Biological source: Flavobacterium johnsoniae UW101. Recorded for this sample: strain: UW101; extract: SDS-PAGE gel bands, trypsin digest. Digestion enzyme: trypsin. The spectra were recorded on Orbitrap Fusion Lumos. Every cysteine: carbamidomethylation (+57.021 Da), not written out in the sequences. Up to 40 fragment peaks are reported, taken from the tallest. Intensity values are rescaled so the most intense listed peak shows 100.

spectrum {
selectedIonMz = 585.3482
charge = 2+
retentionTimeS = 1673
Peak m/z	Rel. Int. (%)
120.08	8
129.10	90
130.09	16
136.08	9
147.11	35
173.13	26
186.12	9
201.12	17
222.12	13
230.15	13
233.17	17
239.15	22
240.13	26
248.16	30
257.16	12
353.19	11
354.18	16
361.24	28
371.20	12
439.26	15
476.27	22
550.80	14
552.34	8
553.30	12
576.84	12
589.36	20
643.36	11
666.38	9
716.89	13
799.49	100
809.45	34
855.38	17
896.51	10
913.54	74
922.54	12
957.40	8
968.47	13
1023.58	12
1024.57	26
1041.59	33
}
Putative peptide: KQNPLLDLTK
Confidence in the match: secure, 99%
Modified residues: none
Molecular formula: C52H92N14O16
Theoretical neutral mass: 1168.6816 Da
Mass error: +0.2 ppm
Matched intensity: 78%
Backbone bonds with an ion: 8 of 9
Source protein: PKD domain containing protein (Fjoh_2080, A5FI55)
Residues: 258-267
Neutral mass: 1168.682 Da
Matched peaks: y1 +K (147.11); y2 +T (248.16); y3 +L (361.24); y4 +D (476.27); y5 +L (589.36); y7 +PL (799.49); y8 +N (913.54); y9 +Q (1041.59); b2 +KQ (257.16); b3 +N (371.20); b7 (809.45); b8 +L (922.54); b9 +T (1023.58); y1-H2O (129.10); y1-NH3 (130.09); y2-H2O (230.15); y8-NH3 (896.51); y9-NH3 (1024.57); b2-H2O (239.15); b2-NH3 (240.13); b3-H2O (353.19); b3-NH3 (354.18); p-NH3^2 (576.84); internal PLLD (439.26); internal PLLDL (552.34)